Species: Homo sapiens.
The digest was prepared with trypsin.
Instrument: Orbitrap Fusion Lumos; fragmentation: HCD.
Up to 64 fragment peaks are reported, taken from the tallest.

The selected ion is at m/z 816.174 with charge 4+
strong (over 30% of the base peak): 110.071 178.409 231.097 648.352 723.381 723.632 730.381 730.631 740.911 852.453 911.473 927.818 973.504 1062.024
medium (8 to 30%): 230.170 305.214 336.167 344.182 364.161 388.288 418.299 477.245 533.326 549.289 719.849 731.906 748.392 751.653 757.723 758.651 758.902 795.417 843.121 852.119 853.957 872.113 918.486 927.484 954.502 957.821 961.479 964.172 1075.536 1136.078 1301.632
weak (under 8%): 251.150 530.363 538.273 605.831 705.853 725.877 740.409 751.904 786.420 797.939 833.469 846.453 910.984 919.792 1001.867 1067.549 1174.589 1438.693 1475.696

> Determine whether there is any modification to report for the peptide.
Affirmative: a TMTpro tag on the N-terminus, a TMTpro tag on K8 and a TMTpro tag on K14.

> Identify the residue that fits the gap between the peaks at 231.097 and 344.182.
The difference is 113.085, which corresponds to leucine or isoleucine (L/I), residue mass 113.084.

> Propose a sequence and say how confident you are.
{"(tmtpro)-IDDPTDSK(tmtpro)PEDWDK(tmtpro)PEHIPD": 0.99}

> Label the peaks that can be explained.
y2 at 231.097, y3 at 344.182, y17+++ at 872.113, b1 at 418.299, b2 at 533.326, b3 at 648.352, b5 at 846.453, b6 at 961.479, b8++ at 740.911, b10++ at 853.957, b11++ at 911.473, b13++ at 1062.024, b14+++ at 852.453, b16+++ at 927.818, b17+++ at 973.504, b8-H2O++ at 731.906, internal HI at 251.150, internal PEH at 364.161, internal PEHI at 477.245, internal K(tmtpro)P at 530.363, internal PTDSK(tmtpro) at 833.469, internal PEDWDK(tmtpro) at 1075.536, immonium H at 110.071, whole tag at 305.214

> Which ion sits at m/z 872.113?
That peak, m/z 872.113, is y17+++: the last 17 residues (PTDSKPEDWDKPEHIPD), charge 3+.

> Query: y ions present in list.
y2, y3 and y17.